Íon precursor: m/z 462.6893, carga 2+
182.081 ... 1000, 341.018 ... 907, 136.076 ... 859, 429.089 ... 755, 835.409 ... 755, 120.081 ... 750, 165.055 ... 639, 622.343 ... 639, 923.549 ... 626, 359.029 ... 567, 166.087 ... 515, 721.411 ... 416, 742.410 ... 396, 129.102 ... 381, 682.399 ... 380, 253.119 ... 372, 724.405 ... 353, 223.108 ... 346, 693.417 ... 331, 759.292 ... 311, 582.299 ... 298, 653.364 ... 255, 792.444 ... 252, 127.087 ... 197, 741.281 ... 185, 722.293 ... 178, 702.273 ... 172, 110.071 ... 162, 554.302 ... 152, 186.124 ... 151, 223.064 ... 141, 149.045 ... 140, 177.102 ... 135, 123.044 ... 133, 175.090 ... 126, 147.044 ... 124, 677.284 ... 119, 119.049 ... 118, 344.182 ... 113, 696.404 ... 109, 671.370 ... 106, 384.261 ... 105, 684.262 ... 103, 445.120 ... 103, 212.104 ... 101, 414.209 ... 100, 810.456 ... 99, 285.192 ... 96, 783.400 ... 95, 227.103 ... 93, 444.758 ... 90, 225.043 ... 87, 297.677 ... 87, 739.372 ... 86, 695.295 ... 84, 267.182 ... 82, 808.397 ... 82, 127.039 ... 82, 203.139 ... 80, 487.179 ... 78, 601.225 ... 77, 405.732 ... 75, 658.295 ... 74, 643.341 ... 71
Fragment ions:
y1+: 166.09
y2+: 223.11
y7+: 722.29
b4+: 487.18
b6+: 601.23
b7+: 702.27
b8+: 759.29
y7-CH4SO+: 658.30
b7-H2O+: 684.26
b8-CH4SO+: 695.30
b8-H2O+: 741.28
a2+: 175.09
immonium H: 110.07
immonium F: 120.08
Top hit: AMM[+15.9949]HGGTGF
Certainty: 95%
Not ruled out: none
Calculated mass: 923.3630 Da | Matched intensity: 19% | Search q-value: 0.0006 | Taxon: Homo sapiens
Likely interfering peptide: GKVVEGTAY/2 at m/z 462.25, with y1+ 182.08, b2+ 186.12, y2+ 253.12, b3+ 285.19, b4+ 384.26, b7+ 671.37, b8+ 742.41

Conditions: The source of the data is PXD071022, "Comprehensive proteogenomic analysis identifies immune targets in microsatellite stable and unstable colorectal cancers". The sample originates from Homo sapiens. Experimental condition: material: primary tumor tissue (colon); clinical group: colorectal adenocarcinoma; extract: HLA class I peptides (W6/32 immunoprecipitation). No protease was added before measurement. Instrument of acquisition: Orbitrap Ascend.